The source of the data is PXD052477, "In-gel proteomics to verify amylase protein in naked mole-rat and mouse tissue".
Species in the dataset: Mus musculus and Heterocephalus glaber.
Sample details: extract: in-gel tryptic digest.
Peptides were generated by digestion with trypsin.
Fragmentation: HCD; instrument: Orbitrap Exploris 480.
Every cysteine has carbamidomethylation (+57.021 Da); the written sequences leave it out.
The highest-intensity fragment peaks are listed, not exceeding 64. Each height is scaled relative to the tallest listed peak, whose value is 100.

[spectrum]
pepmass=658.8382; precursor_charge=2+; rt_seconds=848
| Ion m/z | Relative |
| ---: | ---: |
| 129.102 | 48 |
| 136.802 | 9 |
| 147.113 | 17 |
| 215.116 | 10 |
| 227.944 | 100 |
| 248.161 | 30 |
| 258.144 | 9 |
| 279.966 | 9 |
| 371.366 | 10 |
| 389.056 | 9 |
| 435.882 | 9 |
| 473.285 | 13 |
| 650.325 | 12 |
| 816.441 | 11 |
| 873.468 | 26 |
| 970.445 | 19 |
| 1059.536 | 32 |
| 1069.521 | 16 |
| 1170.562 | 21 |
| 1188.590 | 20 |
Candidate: KEGEGPATAEVTK
How sure: confident
Chemical formula: C55H93N15O22 | Error: -0.1 ppm | Backbone bonds with an ion: 7 of 12 | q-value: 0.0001
Peaks accounted for:
| m/z | ion |
|---|---|
| 129.10 | y1-H2O |
| 1059.54 | y11 |
| 248.16 | y2 |
| 873.47 | y9 |
| 1170.56 | b12 |
| 1188.59 | y12 |
| 970.45 | b10 |
| 147.11 | y1 |
| 1069.52 | b11 |
| 650.33 | p-NH3++ |
| 816.44 | y8 |
| 258.14 | b2 |